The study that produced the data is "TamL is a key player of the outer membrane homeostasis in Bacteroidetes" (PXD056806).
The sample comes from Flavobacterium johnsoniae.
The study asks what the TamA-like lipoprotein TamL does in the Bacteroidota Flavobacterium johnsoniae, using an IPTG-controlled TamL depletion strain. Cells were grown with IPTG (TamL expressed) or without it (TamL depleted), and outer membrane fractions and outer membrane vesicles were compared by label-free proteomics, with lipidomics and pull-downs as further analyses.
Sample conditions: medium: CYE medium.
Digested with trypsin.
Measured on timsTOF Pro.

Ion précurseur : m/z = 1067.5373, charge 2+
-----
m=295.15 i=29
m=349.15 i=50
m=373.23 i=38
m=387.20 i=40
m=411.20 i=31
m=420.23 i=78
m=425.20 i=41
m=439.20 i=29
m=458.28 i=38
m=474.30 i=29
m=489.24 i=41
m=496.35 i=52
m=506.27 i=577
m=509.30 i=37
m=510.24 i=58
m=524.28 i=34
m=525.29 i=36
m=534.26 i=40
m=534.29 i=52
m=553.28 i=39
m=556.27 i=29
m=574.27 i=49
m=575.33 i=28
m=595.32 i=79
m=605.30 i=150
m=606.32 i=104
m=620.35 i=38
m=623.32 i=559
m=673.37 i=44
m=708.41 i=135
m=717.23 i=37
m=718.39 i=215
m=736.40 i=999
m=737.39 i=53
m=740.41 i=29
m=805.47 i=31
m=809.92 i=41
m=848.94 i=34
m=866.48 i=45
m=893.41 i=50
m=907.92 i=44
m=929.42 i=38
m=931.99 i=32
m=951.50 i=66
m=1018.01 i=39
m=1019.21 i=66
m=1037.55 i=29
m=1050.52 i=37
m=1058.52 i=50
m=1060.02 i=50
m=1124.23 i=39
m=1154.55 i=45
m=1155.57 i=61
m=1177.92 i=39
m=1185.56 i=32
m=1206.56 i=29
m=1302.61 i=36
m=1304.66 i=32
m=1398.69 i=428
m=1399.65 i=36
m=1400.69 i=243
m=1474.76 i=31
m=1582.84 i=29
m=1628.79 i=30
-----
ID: SFFGIAIPFGNSNYIPFSR
Estimated confidence: good
Alternative assignments: none
Mods: none; Chemical formula: C103H144N24O26; Calculated monoisotopic mass: 2133.0684 Da; Precursor mass error: -3.9 ppm; Intensity explained: 61%; Bond coverage: 6 of 18; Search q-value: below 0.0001; Precursor neutral mass: 2133.060 Da
Peak identities: 736.40 b7, 506.27 y4, 623.32 b6, 1398.69 y12, 718.39 b7-H2O, 605.30 b6-H2O, 708.41 a7, 595.32 a6, 1058.52 parent-H2O++, 1154.55 y10, 489.24 y4-NH3, 534.26 b5-H2O, 411.20 a4, 1628.79 b15, 295.15 internal FF, 1037.55 b10, 439.20 b4